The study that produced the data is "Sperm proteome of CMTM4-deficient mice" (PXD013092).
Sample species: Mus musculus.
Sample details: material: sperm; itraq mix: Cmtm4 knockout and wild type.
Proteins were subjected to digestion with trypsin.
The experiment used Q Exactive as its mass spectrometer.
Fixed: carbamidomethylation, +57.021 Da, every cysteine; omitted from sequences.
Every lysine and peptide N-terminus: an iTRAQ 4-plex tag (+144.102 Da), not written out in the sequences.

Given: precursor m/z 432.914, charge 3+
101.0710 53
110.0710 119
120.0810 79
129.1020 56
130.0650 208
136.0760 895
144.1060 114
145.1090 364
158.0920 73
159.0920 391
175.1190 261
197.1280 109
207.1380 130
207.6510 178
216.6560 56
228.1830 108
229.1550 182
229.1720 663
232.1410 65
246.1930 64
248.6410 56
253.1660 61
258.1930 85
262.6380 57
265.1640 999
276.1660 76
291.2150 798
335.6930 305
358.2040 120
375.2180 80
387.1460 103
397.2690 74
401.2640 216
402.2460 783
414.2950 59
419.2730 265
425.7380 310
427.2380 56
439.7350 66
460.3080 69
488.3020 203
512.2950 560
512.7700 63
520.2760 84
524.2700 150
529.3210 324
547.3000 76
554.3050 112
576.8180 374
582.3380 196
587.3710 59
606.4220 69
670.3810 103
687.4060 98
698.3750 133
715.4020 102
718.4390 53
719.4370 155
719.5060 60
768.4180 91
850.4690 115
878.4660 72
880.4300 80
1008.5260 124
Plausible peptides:
  IRDWYQK	99%
Modified residues: only the fixed ones
Chemical formula: C55[13C]6H93N15[15N]2O14
Intensity explained: 59%
Order not shown by the fragments: none
Annotated peaks: 291.2150 (y1), 419.2730 (y2), 582.3380 (y3), 768.4180 (y4), 520.2760 (y6^2), 258.1930 (b1), 414.2950 (b2), 207.6510 (b2^2), 529.3210 (b3), 265.1640 (b3^2), 715.4020 (b4), 358.2040 (b4^2), 878.4660 (b5), 439.7350 (b5^2), 401.2640 (y2-H2O), 402.2460 (y2-NH3), 397.2690 (b2-NH3), 512.2950 (b3-NH3), 698.3750 (b4-NH3), 687.4060 (a4), 850.4690 (a5), 427.2380 (prec-NH3^3), 101.0710 (imm Q), 136.0760 (imm Y), 159.0920 (imm W), 145.1090 (cleaved tag)